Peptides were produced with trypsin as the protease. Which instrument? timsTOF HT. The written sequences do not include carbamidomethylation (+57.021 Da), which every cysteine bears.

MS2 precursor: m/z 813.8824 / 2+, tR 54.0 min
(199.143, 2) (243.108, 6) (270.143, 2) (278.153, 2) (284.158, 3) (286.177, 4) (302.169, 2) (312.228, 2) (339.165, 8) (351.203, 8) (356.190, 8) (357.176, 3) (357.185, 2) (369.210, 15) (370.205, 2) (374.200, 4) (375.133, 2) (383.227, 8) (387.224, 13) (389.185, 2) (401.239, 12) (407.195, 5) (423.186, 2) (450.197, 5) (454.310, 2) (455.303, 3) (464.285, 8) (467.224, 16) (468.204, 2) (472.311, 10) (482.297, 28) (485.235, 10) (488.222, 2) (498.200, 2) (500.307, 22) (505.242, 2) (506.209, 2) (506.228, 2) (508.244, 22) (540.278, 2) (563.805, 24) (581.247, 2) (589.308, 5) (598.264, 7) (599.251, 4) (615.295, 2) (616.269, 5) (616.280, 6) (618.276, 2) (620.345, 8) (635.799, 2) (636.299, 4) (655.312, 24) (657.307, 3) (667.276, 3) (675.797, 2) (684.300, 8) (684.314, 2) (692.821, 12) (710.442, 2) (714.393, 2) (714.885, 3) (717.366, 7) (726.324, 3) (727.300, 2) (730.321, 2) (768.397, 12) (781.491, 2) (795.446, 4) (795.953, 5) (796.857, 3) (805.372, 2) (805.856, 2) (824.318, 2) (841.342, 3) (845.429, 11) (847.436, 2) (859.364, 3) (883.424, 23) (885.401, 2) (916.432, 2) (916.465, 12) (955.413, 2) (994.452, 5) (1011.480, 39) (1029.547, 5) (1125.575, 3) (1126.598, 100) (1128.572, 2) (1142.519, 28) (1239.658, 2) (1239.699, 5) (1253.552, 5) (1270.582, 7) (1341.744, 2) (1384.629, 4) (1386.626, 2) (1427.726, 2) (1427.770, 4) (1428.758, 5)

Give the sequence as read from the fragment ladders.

Charge 2+ and m/z 813.8824 put the neutral mass of the precursor at 1625.750 Da.

For the y series, read from the C-terminus and start from water plus a proton (19.018):
y2 278.153: +259.135 = tentatively K + M, order unknown
y3 407.195: +129.042 = E
y4 508.244: +101.049 = T
y5 655.312: +147.068 = F
y6 768.397: +113.085 = L/I
y7 883.424: +115.027 = D
y8 1011.480: +128.056 = Q
y9 1142.519: +131.039 = M
y10 1270.582: +128.063 = Q
y11 1384.629: +114.047 = N
The last y ion falls 242.13 short of MH+, which corresponds to tentatively E + L/I, or K + N, order unknown

b series | from N-terminus | start H+ (1.007):
b? 357.176: +356.169 = an unresolved gap
b? 485.235: +128.059 = Q
b? 616.280: +131.045 = M
b? 859.364: +243.084 = tentatively D + Q, or E + N, or G + W, order unknown

That gives <242.13>NQMQDLFTE<259.135>; these steps do not settle the rest. I and L are not distinguished.

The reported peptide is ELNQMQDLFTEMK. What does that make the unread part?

EL accounts for the 242.13 gap (calc. 242.127).
MK accounts for the 259.135 gap (calc. 259.135).
The whole peptide comes to 1625.743 Da, against 1625.750 measured.

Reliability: 0.99
Peak labels: y(2) 278.153, b(3)-H2O 339.165, int LNQ 356.190, b(3) 357.176, int MQD 375.133, y(3)-H2O 389.185, y(3) 407.195, b(4)-H2O 467.224, b(4)-NH3 468.204, b(4) 485.235, y(4) 508.244, b(5)-H2O 598.264, b(5)-NH3 599.251, b(5) 616.280, y(10)^2+ 635.799, y(5) 655.312, y(11)-NH3^2+ 684.300, y(11)^2+ 692.821, b(6)-H2O 726.324, b(6)-NH3 727.300, y(6) 768.397, parent-NH3^2+ 805.372, b(7)-H2O 841.342, b(7) 859.364, y(7) 883.424, b(8)-NH3 955.413, y(8)-NH3 994.452, y(8) 1011.480, y(9) 1142.519, y(10)-NH3 1253.552, y(10) 1270.582, y(11) 1384.629